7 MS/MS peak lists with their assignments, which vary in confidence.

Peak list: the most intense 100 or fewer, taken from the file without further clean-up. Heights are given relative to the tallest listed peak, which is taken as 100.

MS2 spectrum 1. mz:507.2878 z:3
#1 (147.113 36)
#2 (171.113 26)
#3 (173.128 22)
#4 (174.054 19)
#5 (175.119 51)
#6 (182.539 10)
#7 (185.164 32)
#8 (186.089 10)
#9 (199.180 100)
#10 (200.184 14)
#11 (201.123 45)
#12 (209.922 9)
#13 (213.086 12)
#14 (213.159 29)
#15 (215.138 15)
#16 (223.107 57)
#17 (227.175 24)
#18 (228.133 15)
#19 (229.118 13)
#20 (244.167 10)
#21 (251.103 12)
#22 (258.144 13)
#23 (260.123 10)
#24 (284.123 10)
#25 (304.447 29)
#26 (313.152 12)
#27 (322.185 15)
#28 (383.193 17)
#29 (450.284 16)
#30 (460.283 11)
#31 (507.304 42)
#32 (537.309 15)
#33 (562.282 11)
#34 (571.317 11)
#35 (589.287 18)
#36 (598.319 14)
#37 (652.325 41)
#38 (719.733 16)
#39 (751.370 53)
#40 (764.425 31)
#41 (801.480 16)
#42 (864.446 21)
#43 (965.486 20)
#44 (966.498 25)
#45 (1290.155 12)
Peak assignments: 175.119 -> y1 | 322.185 -> y2 | 450.284 -> y3 | 751.370 -> y6 | 864.446 -> y7 | 965.486 -> y8 | 562.282 -> y10^2 | 227.175 -> b2 | 589.287 -> y11-17^2 | 199.180 -> a2 | 258.144 -> internal VAS | 260.123 -> internal SAT | 200.184 -> a2+i | 966.498 -> y8+i
Top hit: LIVASATLDADKFR
Confidence: confident, 99%
Also possible: n/a

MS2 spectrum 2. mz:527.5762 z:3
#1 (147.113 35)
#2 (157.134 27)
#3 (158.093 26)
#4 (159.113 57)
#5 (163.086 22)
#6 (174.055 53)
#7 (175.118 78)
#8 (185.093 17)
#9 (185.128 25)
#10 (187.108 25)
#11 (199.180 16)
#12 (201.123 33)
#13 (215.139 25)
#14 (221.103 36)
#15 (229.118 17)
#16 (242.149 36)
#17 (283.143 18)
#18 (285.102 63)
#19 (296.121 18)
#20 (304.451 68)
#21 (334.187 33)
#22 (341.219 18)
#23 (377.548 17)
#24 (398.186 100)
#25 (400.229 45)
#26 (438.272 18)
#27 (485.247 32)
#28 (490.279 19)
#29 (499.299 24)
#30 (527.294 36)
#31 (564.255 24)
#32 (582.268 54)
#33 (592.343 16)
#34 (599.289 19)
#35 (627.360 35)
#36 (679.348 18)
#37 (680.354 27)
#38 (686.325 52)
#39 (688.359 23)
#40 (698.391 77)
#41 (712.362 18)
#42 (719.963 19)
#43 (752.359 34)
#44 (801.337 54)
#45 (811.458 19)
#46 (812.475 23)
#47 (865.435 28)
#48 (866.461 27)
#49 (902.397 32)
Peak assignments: 175.118 -> y1 | 485.247 -> y3 | 599.289 -> y4 | 686.325 -> y5 | 801.337 -> y6 | 902.397 -> y7 | 285.102 -> b2 | 398.186 -> b3 | 582.268 -> b5 | 158.093 -> y1-17 | 221.103 -> b2-64 | 334.187 -> b3-64 | 564.255 -> b5-18
Top hit: M(ox)HLPSPTDSNFYR
Confidence: confident, 99%
Also possible: n/a

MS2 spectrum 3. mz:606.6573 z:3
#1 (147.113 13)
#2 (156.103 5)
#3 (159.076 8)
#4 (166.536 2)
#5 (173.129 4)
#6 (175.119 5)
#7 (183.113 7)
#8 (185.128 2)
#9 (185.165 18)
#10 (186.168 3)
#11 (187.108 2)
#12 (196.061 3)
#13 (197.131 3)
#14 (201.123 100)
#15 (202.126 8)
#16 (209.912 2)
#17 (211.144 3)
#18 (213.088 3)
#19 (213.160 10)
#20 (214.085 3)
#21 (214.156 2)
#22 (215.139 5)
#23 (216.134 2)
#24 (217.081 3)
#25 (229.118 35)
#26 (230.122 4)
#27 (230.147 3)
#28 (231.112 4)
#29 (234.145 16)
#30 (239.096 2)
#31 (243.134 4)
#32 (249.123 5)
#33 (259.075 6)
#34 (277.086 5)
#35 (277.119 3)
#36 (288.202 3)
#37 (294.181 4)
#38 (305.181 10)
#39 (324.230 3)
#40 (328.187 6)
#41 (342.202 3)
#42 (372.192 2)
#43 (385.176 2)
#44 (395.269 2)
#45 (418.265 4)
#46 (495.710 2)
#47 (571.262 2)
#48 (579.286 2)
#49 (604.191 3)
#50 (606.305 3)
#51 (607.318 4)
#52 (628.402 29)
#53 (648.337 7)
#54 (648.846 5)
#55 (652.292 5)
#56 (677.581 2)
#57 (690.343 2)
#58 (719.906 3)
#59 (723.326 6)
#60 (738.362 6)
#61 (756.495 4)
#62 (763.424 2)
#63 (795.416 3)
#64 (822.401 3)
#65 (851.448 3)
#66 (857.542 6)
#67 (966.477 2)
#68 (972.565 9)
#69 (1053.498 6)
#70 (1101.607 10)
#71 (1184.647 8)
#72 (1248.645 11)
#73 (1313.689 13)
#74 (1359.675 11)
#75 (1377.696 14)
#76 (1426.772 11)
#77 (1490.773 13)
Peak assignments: 147.113 -> y1 | 234.145 -> y2 | 305.181 -> y3 | 418.265 -> y4 | 628.402 -> y6 | 756.495 -> y7 | 857.542 -> y8 | 972.565 -> y9 | 1101.607 -> y10 | 1248.645 -> y11 | 1377.696 -> y12 | 1490.773 -> y13 | 795.416 -> y14^2 | 229.118 -> b2 | 328.187 -> b3 | 216.134 -> y2-18 | 1184.647 -> y11-64 | 1313.689 -> y12-64 | 1359.675 -> y12-18 | 1426.772 -> y13-64 | 763.424 -> y14-64^2 | 201.123 -> a2 | 159.076 -> internal AS | 185.128 -> internal LA | 185.165 -> internal IV-28 | 211.144 -> internal PL | 213.160 -> internal IV | 215.139 -> internal IE-28 | 217.081 -> internal DT | 230.147 -> internal TK | 243.134 -> internal IE | 259.075 -> internal EM(ox)-18 | 277.086 -> internal EM(ox) | 324.230 -> internal PLL | 342.202 -> internal VIE | 186.168 -> internal IV-28+i | 202.126 -> a2+i | 230.122 -> b2+i
Top hit: DIVIEM(ox)EDTKPLLASK
Confidence: confident, 99%
Also possible: n/a

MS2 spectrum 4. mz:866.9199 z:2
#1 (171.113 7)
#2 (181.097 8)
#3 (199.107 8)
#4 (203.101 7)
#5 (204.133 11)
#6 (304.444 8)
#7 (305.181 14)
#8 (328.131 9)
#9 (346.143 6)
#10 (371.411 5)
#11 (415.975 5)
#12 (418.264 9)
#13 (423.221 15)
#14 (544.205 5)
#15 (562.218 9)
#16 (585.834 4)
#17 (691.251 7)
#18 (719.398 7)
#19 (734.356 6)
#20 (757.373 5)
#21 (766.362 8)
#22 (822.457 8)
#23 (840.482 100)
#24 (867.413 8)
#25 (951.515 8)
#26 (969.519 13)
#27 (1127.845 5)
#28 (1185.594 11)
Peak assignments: 204.133 -> y2 | 305.181 -> y3 | 418.264 -> y4 | 840.482 -> y8 | 969.519 -> y9 | 1185.594 -> y11 | 203.101 -> b2 | 822.457 -> y8-18 | 951.515 -> y9-18 | 171.113 -> internal TP-28 | 181.097 -> internal TP-18 | 199.107 -> internal TP | 328.131 -> internal PTM(ox)-18 | 346.143 -> internal PTM(ox) | 423.221 -> internal PPLD | 562.218 -> internal PTM(ox)SE
Top hit: TTPTM(ox)SEEPPLDLTGK
Confidence: fairly confident, 90%
Also possible: n/a

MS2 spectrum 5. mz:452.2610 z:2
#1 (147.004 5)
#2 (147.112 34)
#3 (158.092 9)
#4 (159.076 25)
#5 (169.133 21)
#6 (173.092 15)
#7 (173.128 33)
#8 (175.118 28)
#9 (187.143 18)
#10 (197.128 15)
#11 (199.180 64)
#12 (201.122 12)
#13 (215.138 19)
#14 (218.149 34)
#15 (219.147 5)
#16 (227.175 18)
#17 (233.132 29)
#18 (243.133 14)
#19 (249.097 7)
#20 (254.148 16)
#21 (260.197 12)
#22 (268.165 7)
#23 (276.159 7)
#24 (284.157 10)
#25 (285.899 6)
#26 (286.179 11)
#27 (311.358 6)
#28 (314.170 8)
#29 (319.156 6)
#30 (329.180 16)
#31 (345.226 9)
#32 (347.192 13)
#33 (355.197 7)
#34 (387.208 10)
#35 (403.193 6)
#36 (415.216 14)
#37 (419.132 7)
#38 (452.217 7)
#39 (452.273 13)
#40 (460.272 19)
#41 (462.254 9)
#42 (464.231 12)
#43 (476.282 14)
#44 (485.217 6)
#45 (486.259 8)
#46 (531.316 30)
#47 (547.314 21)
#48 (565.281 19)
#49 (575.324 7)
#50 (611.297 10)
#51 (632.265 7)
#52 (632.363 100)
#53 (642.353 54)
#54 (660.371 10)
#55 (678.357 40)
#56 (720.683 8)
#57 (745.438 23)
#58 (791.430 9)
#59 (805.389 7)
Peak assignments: 147.112 -> y1 | 218.149 -> y2 | 347.192 -> y3 | 460.272 -> y4 | 531.316 -> y5 | 632.363 -> y6 | 745.438 -> y7 | 159.076 -> b2 | 201.122 -> y2-17 | 329.180 -> y3-18 | 254.148 -> b3-18 | 355.197 -> b4-18 | 314.170 -> internal ALE | 415.216 -> internal TALE
Top hit: ASITALEAK
Confidence: confident, 98%
Also possible: n/a

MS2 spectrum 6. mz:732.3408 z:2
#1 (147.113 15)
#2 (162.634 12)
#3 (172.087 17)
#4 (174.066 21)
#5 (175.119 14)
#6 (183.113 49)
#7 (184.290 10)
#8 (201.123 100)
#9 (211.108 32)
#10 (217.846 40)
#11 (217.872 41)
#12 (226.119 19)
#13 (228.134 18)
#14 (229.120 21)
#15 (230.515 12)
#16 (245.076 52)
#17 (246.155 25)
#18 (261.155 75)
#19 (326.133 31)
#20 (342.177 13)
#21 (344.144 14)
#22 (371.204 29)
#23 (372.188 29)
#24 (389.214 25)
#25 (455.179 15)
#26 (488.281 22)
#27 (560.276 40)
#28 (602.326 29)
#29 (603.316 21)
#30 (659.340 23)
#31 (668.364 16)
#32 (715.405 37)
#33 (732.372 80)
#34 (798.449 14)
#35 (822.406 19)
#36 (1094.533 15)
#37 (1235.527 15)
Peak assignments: none made
Top hit: unassigned

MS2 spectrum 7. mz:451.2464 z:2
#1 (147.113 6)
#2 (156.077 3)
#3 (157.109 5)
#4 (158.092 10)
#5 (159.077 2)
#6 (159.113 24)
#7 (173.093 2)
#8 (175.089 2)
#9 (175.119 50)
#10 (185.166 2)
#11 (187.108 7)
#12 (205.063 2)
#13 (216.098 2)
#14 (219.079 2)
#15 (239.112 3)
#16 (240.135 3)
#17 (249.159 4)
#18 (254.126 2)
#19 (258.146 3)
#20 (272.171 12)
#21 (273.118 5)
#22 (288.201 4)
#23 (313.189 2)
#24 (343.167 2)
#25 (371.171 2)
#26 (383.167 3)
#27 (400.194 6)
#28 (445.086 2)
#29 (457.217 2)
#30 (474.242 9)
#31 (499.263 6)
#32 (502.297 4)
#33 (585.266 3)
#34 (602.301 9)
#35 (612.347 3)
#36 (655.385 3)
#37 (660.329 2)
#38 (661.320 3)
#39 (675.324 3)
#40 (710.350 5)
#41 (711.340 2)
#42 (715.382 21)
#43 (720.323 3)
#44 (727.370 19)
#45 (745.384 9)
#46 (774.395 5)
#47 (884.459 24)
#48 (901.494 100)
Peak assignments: 175.119 -> y1 | 502.297 -> y4 | 745.384 -> y6 | 400.194 -> b3 | 499.263 -> b4 | 612.347 -> b5 | 727.370 -> b6 | 157.109 -> y1-18 | 158.092 -> y1-17 | 273.118 -> y2-17 | 254.126 -> b2-17 | 383.167 -> b3-17 | 710.350 -> b6-17
Top hit: RNEVLDR
Confidence: fairly confident, 85%
Also possible: n/a

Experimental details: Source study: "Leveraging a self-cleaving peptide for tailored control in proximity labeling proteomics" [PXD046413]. Sample species: Homo sapiens. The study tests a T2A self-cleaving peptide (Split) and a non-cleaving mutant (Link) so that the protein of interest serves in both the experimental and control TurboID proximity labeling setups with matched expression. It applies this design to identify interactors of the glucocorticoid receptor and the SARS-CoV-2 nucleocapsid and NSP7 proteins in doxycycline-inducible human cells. Digestion: trypsin. Note that the instrument was Q Exactive HF. Fragments with a clear isotope pattern were recalculated as singly charged ions.